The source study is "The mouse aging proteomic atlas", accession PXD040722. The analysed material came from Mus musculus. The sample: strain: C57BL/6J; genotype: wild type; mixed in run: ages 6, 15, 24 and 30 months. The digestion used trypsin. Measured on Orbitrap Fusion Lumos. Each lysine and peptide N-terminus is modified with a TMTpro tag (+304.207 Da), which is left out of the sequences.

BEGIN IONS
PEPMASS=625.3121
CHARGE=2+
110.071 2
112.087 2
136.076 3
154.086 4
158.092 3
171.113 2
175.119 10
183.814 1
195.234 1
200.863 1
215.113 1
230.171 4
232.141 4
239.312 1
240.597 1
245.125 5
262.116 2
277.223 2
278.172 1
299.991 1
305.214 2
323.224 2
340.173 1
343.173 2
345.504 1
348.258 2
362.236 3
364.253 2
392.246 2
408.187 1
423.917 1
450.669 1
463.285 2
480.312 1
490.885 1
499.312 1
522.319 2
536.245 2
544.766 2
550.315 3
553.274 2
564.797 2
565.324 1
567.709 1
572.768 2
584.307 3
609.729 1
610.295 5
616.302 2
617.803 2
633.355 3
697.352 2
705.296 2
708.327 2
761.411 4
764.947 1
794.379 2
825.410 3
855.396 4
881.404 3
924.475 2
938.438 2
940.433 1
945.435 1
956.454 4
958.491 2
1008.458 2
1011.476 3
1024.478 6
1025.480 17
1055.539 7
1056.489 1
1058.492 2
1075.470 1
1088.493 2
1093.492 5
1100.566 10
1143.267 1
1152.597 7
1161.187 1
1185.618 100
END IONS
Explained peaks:
- y1 +R, 175.12
- y4 +QYS, 553.27
- b1 +S, 392.25
- b2 +A, 463.29
- b3 +S, 550.32
- b4 +M(ox), 697.35
- b5 +Q, 825.41
- y1-17, 158.09
- y2-17, 245.13
- y3-17, 408.19
- y4-17, 536.25
- y7-64, 794.38
- b4-64, 633.36
- b5-64, 761.41
- b6-64, 924.48
- a1, 364.25
- a3, 522.32
- p-18(2+), 616.30
- imm R-17, 112.09
- imm Y, 136.08
- cleaved tag, 305.21
Match: SASM(ox)QYSR
ID confidence: 0.98
Modifications: oxidation on M4; Elemental formula: C45[13C]7H85N13[15N]2O18S; Matched intensity: 19%; From protein: ADP-ribosyl cyclase/cyclic ADP-ribose hydrolase 2 (Bst1, Q64277); Residues: 167-174; Organism: Mus musculus; Neutral mass: 1248.610 Da; Residues the ladder does not order: Y6-S7